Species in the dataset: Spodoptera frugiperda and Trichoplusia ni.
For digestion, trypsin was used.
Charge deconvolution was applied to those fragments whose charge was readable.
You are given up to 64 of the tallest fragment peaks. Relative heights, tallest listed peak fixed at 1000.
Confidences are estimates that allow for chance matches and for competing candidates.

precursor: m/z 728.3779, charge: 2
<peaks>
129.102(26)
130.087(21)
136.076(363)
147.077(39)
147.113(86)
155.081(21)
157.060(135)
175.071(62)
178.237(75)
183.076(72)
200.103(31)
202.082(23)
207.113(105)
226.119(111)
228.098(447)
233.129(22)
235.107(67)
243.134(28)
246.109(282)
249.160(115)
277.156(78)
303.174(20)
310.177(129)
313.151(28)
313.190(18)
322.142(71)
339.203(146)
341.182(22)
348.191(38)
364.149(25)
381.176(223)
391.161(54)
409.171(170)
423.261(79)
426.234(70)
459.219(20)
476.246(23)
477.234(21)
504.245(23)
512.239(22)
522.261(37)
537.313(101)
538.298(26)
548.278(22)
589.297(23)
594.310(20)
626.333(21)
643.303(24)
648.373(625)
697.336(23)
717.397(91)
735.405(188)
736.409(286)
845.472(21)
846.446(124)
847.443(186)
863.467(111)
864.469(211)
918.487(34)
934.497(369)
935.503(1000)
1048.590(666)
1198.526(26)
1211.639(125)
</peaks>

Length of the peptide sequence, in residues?
Number of residues: 13.

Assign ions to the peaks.
mz,ion
648.373,y5
228.098,b3-H2O
934.497,y8
136.076,imm. Y
246.109,b3
381.176,a4
735.405,y6
409.171,b4
339.203,int. PQL
157.060,b2-H2O
310.177,y2
249.160,int. YL-CO
226.119,int. PQ
863.467,y7
207.113,int. AY-CO
717.397,y6-H2O
147.113,y1
423.261,y3
277.156,int. YL
322.142,int. SAY
426.234,int. SPQL
235.107,int. AY
175.071,b2
391.161,b4-H2O
147.077,a2
348.191,int. AYL
522.261,b5
200.103,int. AQ
313.151,int. QSP
129.102,y1-H2O
504.245,b5-H2O
130.087,y1-NH3
313.190,int. LAQ

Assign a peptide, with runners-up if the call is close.
SSAYLAQSPQLYK
How sure: near certain

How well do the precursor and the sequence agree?
By calculation the m/z is 728.3775, which means an error of +0.5 ppm.

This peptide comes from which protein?
Aspartate--tRNA ligase, cytoplasmic (LOC118279989, A0A9R0E3J0, Spodoptera frugiperda), residues 276 to 288 (not unique: other genes encoding it, 4).

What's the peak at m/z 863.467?
The peak at m/z 863.467 is y7: the last 7 residues (QSPQLYK), charge 1+.

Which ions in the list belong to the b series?
b2, b3, b4 and b5.